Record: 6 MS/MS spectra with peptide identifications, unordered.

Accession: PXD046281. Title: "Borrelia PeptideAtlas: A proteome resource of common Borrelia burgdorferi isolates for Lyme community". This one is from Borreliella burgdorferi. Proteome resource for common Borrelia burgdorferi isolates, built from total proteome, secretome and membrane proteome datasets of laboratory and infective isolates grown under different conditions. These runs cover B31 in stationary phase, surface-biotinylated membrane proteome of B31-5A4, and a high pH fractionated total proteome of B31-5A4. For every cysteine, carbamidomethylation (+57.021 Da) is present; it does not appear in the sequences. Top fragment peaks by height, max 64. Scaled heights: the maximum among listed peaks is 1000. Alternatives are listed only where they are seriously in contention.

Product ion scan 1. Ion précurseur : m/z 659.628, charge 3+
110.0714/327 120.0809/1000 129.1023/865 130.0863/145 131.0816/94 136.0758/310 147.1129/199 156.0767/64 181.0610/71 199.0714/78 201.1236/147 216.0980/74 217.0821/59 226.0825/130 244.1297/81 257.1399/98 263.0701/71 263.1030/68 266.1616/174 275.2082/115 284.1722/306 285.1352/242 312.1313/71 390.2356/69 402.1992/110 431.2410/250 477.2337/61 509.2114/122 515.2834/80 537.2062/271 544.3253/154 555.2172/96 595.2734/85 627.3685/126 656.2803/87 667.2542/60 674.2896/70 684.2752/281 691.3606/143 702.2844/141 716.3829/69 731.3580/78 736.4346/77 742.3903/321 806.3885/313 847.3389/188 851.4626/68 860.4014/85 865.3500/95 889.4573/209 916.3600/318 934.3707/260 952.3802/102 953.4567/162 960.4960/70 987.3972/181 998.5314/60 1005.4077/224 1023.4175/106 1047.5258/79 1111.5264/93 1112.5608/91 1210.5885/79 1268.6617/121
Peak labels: 147.1129 -> y1 +K; 284.1722 -> y2 +H; 431.2410 -> y3 +F; 544.3253 -> y4 +I; 691.3606 -> y5 +M(ox); 806.3885 -> y6 +D; 953.4567 -> y7 +F; 477.2337 -> y7++; 1111.5264 -> y9 +SA; 555.2172 -> b5; 702.2844 -> b6 +F; 865.3500 -> b7 +Y; 952.3802 -> b8 +S; 1023.4175 -> b9 +A; 129.1023 -> y1-H2O; 130.0863 -> y1-NH3; 266.1616 -> y2-H2O; 627.3685 -> y5-CH4SO; 742.3903 -> y6-CH4SO; 889.4573 -> y7-CH4SO; 960.4960 -> y8-CH4SO; 1047.5258 -> y9-CH4SO; 1210.5885 -> y10-CH4SO; 226.0825 -> b2-H2O; 537.2062 -> b5-H2O; 684.2752 -> b6-H2O; 847.3389 -> b7-H2O; 934.3707 -> b8-H2O; 1005.4077 -> b9-H2O; 216.0980 -> a2; 674.2896 -> a6; 257.1399 -> internal-HF-CO; 263.0701 -> internal-DM(ox); 263.1030 -> internal-FD; 285.1352 -> internal-HF; 312.1313 -> internal-SSH; 110.0714 -> immonium H; 120.0809 -> immonium F; 136.0758 -> immonium Y
Shortlist:
1. ENSSHFYSAFDM(ox)IFHK selected as M+1, confident, 99%
Formula: C90H122N22O27S
Stretches of unproven order: E1-H5

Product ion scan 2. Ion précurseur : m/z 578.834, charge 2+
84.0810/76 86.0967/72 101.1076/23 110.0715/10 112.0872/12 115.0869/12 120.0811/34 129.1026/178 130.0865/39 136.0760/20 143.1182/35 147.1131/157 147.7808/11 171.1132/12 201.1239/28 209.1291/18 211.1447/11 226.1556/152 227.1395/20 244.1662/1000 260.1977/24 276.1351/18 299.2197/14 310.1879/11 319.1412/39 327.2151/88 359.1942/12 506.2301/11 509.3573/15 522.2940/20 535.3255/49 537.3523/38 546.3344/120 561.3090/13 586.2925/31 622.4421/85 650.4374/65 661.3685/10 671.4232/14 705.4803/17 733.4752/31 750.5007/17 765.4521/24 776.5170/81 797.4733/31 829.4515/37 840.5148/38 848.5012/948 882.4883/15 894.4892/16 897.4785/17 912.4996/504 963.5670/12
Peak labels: 147.1131 -> y1 +K; 244.1662 -> y2 +P; 359.1942 -> y3 +D; 506.2301 -> y4 +M(ox); 829.4515 -> y7 +PLI; 171.1132 -> b2 +GI; 327.2151 -> b3 +R; 537.3523 -> b5 +PL; 650.4374 -> b6 +I; 797.4733 -> b7 +M(ox); 912.4996 -> b8 +D; 129.1026 -> y1-H2O; 130.0865 -> y1-NH3; 226.1556 -> y2-H2O; 227.1395 -> y2-NH3; 765.4521 -> y7-CH4SO; 310.1879 -> b3-NH3; 733.4752 -> b7-CH4SO; 848.5012 -> b8-CH4SO; 894.4892 -> b8-H2O; 143.1182 -> a2; 299.2197 -> a3; 509.3573 -> a5; 622.4421 -> a6; 546.3344 -> precursor-CH4SO++; 211.1447 -> internal-PL; 586.2925 -> internal-PLIM(ox)D; 84.0810 -> immonium K-NH3; 86.0967 -> immonium L/I; 101.1076 -> immonium K; 112.0872 -> immonium R-NH3
Shortlist:
1. GIRPLIM(ox)DPK selected as M+1, confident, 99%
Formula: C51H90N14O14S
Stretches of unproven order: G1-I2, P4-L5

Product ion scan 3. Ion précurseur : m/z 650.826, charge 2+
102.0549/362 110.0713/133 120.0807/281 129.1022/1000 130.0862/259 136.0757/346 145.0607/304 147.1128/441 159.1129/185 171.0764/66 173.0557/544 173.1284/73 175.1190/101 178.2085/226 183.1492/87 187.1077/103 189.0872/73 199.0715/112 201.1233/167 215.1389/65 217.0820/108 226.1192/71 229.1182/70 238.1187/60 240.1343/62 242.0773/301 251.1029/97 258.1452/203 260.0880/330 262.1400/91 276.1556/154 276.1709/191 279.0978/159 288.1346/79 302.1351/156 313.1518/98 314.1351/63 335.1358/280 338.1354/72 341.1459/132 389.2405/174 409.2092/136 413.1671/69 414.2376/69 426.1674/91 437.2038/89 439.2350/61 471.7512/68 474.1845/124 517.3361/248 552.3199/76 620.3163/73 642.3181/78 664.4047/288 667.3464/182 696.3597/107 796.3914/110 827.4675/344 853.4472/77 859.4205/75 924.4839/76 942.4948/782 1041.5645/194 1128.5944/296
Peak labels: 147.1128 -> y1 +K; 276.1556 -> y2 +E; 389.2405 -> y3 +I; 517.3361 -> y4 +K; 664.4047 -> y5 +F; 827.4675 -> y6 +Y; 414.2376 -> y6++; 942.4948 -> y7 +D; 471.7512 -> y7++; 1041.5645 -> y8 +V; 1128.5944 -> y9 +S; 129.1022 -> y1-H2O; 130.0862 -> y1-NH3; 258.1452 -> y2-H2O; 924.4839 -> y7-H2O; 302.1351 -> internal-SVD; 426.1674 -> internal-DYF; 439.2350 -> internal-YFK; 552.3199 -> internal-YFKI; 102.0549 -> immonium E; 120.0807 -> immonium F; 136.0757 -> immonium Y
Shortlist:
1. (ac)-ESVDYFKIEK selected as M+1, fairly confident, 90%
Formula: C60H90N12O20
Stretches of unproven order: none

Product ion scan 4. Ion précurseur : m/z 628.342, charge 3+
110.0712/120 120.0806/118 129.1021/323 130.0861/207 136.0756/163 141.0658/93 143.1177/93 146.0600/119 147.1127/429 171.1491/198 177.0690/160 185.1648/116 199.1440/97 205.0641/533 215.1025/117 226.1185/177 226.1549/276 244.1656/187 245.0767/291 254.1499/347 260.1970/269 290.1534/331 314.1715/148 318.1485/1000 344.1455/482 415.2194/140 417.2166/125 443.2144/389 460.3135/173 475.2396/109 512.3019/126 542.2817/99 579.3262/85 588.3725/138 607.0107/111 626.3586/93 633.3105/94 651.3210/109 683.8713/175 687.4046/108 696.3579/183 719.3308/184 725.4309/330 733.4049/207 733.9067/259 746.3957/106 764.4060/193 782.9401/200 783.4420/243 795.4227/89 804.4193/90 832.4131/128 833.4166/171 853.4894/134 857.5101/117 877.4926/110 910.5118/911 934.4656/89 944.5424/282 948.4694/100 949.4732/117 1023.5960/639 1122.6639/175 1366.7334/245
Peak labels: 147.1127 -> y1 +K; 260.1970 -> y2 +I; 460.3135 -> y4 +TV; 588.3725 -> y5 +Q; 725.4309 -> y6 +H; 853.4894 -> y7 +Q; 910.5118 -> y8 +G; 1023.5960 -> y9 +L; 512.3019 -> y9++; 1122.6639 -> y10 +V; 626.3586 -> y11++ +E; 1366.7334 -> y12 +D; 683.8713 -> y12++; 733.4049 -> y13++ +V; 782.9401 -> y14++ +V; 205.0641 -> b2 +M(ox)G; 318.1485 -> b3 +I; 417.2166 -> b4 +V; 129.1021 -> y1-H2O; 130.0861 -> y1-NH3; 141.0658 -> b2-CH4SO; 254.1499 -> b3-CH4SO; 696.3579 -> b7-CH4SO; 795.4227 -> b8-CH4SO; 177.0690 -> a2; 290.1534 -> a3; 171.1491 -> internal-VV-CO; 199.1440 -> internal-VV; 215.1025 -> internal-VD; 245.0767 -> internal-DE; 314.1715 -> internal-VVD; 344.1455 -> internal-VDE; 443.2144 -> internal-VVDE; 110.0712 -> immonium H; 733.9067 -> y13++ 13C; 783.4420 -> y14++ 13C
Shortlist:
1. M(ox)GIVVDEVLGQHQTVIK selected as M+1, confident, 99%
Formula: C82H140N22O26S
Stretches of unproven order: M1-G2, T14-V15

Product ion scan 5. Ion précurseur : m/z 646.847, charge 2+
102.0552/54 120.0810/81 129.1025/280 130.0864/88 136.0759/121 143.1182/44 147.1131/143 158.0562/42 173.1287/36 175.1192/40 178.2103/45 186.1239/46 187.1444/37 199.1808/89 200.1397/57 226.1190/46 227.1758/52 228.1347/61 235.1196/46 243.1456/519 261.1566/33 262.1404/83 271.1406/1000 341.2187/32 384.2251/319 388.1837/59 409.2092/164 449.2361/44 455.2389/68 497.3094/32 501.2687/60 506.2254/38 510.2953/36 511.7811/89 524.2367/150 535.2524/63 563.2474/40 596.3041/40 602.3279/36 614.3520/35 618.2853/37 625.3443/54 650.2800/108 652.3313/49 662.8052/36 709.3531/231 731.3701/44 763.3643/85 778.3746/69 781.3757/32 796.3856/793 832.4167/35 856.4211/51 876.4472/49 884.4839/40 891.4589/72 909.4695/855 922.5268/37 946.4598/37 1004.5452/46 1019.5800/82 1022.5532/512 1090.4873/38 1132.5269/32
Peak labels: 147.1131 -> y1 +K; 262.1404 -> y2 +D; 409.2092 -> y3 +F; 524.2367 -> y4 +D; 652.3313 -> y5 +K; 709.3531 -> y6 +G; 796.3856 -> y7 +S; 909.4695 -> y8 +L; 455.2389 -> y8++; 1022.5532 -> y9 +I; 511.7811 -> y9++; 129.1025 -> y1-H2O; 130.0864 -> y1-NH3; 506.2254 -> y4-H2O; 778.3746 -> y7-H2O; 891.4589 -> y8-H2O; 1004.5452 -> y9-H2O; 186.1239 -> internal-GK; 199.1808 -> internal-II-CO; 227.1758 -> internal-II; 388.1837 -> internal-SGKD; 120.0810 -> immonium F
Shortlist:
1. (ac)-GGIILSGKDFDK selected as M+1, fairly confident, 90%
Formula: C58H94N14O19
Stretches of unproven order: G1-I3

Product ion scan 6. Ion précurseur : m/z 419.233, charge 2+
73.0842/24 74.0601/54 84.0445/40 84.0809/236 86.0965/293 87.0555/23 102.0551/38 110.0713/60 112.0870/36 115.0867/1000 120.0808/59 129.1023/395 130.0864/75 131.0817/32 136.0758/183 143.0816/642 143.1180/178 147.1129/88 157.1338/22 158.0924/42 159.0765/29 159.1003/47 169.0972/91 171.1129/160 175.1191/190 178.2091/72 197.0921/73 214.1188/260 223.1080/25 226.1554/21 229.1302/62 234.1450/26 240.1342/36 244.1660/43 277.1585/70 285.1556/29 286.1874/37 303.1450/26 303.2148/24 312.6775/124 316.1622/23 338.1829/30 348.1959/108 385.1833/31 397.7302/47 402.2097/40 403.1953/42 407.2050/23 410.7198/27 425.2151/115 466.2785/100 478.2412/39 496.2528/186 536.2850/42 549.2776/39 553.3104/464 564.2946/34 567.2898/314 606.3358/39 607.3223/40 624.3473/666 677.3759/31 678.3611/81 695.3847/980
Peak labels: 147.1129 -> y1 +K; 303.2148 -> y2 +R; 466.2785 -> y3 +Y; 553.3104 -> y4 +S; 277.1585 -> y4++; 624.3473 -> y5 +A; 312.6775 -> y5++; 695.3847 -> y6 +A; 348.1959 -> y6++; 129.1023 -> y1-H2O; 130.0864 -> y1-NH3; 286.1874 -> y2-NH3; 536.2850 -> y4-NH3; 606.3358 -> y5-H2O; 607.3223 -> y5-NH3; 677.3759 -> y6-H2O; 678.3611 -> y6-NH3; 407.2050 -> internal-SYR; 478.2412 -> internal-ASYR; 84.0809 -> immonium K-NH3; 112.0870 -> immonium R-NH3; 136.0758 -> immonium Y
Shortlist:
1. (ac)-VAASYRK selected as M+1, fairly confident, 90%
Formula: C37H61N11O11
Stretches of unproven order: none